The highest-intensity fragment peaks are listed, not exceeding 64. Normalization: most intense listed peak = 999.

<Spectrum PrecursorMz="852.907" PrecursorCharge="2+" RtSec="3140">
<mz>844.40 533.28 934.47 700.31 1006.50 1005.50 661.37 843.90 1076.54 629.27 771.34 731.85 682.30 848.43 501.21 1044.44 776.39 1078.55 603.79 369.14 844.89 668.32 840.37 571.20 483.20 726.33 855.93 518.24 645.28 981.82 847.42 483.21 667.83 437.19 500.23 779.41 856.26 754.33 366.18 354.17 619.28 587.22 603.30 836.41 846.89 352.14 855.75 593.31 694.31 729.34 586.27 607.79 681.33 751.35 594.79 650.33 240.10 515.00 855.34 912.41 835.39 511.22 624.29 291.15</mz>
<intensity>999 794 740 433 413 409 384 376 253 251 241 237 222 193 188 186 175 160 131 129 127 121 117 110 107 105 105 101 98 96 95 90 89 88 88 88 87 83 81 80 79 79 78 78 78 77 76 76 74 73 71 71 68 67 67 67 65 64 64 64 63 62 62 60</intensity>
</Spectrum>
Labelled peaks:
| m/z | ion |
|---|---|
| 844.40 | prec-NH3++ |
| 533.28 | y4+ |
| 934.47 | y8+ |
| 700.31 | b6+ |
| 1006.50 | y9+ iso1 |
| 1005.50 | y9+ |
| 661.37 | y5+ |
| 843.90 | prec-H2O++ |
| 1076.54 | y10+ |
| 629.27 | b5+ |
| 771.34 | b7+ |
| 731.85 | y13++ |
| 682.30 | b6-H2O+ |
| 501.21 | b4+ |
| 1044.44 | b10+ |
| 776.39 | y6+ |
| 840.37 | b8-H2O+ |
| 483.21 | b4-H2O+ |
| 500.23 | int LEEQ |
| 754.33 | b7-NH3+ |
Possible sequences:
1. ELEEQAASADKPNFR - 99%
Molecular formula: C72H113N21O27
Calculated monoisotopic mass: 1703.8115 Da
Intensity explained: 63%
Bond coverage: 8 of 14
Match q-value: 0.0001
Order not shown by the fragments: E1-L2, S8-A9, P12-R15

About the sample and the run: Recorded for this sample: organism: Macaca fascicularis; material: sperm. Digestion was done with trypsin. Instrument for these spectra: timsTOF Pro.